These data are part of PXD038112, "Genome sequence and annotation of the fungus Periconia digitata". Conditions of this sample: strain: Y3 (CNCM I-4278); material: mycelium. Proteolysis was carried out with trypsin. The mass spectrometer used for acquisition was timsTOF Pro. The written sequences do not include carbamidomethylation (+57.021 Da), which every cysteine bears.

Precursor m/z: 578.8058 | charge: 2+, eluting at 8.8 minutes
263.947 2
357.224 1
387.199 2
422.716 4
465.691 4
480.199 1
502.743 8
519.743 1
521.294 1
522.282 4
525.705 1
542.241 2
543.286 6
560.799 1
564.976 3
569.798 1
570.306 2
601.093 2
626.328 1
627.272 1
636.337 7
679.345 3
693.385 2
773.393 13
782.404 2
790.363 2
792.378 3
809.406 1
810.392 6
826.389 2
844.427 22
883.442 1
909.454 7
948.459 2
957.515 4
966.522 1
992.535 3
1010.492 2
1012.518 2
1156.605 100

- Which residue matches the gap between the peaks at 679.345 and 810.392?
  The peaks are 131.047 apart, matching methionine (M) with residue mass 131.040.

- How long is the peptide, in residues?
  12 residues long.

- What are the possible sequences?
  AGAIAHGTMVTK (near certain)

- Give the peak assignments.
  1156.605: p+ | 844.427: y8+ | 773.393: y7+ | 636.337: y6+ | 909.454: b10+ | 810.392: b9+ | 543.286: y11++ | 957.515: y9+ | 422.716: y8++ | 792.378: b9-H2O+ | 679.345: b8+ | 387.199: y7++ | 1010.492: b11+ | 569.798: p-H2O++

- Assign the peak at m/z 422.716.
  The peak at m/z 422.716 belongs to y8++, i.e. the last 8 residues (AHGTMVTK), charge 2+.

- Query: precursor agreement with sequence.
  Compared with the calculated m/z (578.8108), the error amounts to -8.6 ppm.

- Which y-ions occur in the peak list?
  y6, y7, y8, y9 and y11.